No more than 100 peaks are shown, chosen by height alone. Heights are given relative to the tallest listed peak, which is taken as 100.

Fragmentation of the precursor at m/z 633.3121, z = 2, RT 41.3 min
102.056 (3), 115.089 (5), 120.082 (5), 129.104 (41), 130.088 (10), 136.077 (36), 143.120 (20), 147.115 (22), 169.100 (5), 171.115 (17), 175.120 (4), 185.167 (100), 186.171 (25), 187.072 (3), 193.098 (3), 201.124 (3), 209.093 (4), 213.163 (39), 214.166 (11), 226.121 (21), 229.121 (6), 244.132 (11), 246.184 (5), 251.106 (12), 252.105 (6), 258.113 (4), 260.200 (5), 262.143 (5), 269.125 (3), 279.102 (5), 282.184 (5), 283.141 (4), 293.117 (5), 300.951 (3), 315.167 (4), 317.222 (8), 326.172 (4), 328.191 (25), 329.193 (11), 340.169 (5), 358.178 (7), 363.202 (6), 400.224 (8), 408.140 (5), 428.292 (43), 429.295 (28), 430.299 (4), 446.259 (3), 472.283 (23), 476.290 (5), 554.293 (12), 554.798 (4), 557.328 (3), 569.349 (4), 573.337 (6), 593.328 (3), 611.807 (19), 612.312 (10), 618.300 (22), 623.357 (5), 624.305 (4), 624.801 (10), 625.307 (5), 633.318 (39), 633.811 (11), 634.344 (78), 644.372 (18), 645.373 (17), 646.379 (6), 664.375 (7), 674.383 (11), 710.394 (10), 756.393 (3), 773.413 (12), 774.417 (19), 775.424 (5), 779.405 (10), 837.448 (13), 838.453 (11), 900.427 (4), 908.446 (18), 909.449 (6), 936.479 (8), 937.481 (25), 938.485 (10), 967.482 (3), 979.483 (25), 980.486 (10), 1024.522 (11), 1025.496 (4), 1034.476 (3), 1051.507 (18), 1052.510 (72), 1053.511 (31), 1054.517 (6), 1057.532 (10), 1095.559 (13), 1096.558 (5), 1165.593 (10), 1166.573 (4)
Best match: [Carbamyl]-DKAEDAFEAVK
Estimated probability: 80%
Assignments:
  102.056 imm. E
  120.082 imm. F
  129.104 y1-H2O
  130.088 y1-NH3
  147.115 y1
  246.184 y2
  269.125 b2-H2O
  293.117 b5-NH3^2
  317.222 y3
  340.169 b3-H2O
  358.178 b3
  446.259 y4
  554.293 y10^2
  554.798 y10^2+i
  593.328 y5
  624.305 precursor-H2O^2
  624.801 precursor-NH3^2
  625.307 precursor-NH3^2+i
  664.375 y6
  779.405 y7
  908.446 y8
  909.449 y8+i
  979.483 y9
  980.486 y9+i

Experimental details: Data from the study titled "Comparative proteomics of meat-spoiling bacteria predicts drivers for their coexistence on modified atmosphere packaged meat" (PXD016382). Recorded for this sample: material: bacterial cells; medium: meat simulation medium; time: exponential growth phase. The enzyme used for digestion was trypsin. Fragmentation by HCD; spectra measured on Q Exactive HF-X.